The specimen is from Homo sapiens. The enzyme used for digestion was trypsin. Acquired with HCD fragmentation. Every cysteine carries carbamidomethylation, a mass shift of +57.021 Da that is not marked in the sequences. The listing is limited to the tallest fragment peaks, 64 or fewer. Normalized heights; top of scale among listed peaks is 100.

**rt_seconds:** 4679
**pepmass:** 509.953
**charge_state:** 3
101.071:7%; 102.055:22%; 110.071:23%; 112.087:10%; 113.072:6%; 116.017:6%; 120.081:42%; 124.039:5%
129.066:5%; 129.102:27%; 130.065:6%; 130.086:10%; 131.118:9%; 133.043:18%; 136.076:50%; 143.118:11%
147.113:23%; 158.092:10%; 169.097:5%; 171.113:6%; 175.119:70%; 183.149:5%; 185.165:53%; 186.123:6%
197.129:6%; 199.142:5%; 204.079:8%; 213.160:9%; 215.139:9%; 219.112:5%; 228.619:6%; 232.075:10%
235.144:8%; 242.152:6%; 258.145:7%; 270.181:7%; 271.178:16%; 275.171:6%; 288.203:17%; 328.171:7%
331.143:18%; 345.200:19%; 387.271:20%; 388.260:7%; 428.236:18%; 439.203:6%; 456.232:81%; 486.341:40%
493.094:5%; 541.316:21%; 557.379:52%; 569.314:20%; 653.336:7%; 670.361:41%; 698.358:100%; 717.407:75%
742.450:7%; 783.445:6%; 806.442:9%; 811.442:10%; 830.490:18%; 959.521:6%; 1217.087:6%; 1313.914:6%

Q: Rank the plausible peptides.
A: RGNQLEICAVVLR
Chance of being right: 99%

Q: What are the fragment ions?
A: 175.119 y1; 288.203 y2; 387.271 y3; 486.341 y4; 557.379 y5; 717.407 y6; 830.490 y7; 328.171 b3; 456.232 b4; 228.619 b4²⁺; 569.314 b5; 698.358 b6; 811.442 b7; 158.092 y1-NH3; 271.178 y2-NH3; 439.203 b4-NH3; 428.236 a4; 541.316 a5; 670.361 a6; 783.445 a7; 143.118 internal AV-CO; 171.113 internal AV; 185.165 internal VL-CO; 199.142 internal VV; 204.079 internal CA-CO; 213.160 internal VL; 232.075 internal CA; 242.152 internal QL; 270.181 internal AVV; 331.143 internal CAV; 101.071 immonium Q; 102.055 immonium E; 112.087 immonium R-NH3; 133.043 immonium C(cam)

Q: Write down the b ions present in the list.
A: b3, b4, b5, b6 and b7.

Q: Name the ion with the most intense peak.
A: That peak, m/z 698.358, is b6: the first 6 residues (RGNQLE), charge 1+.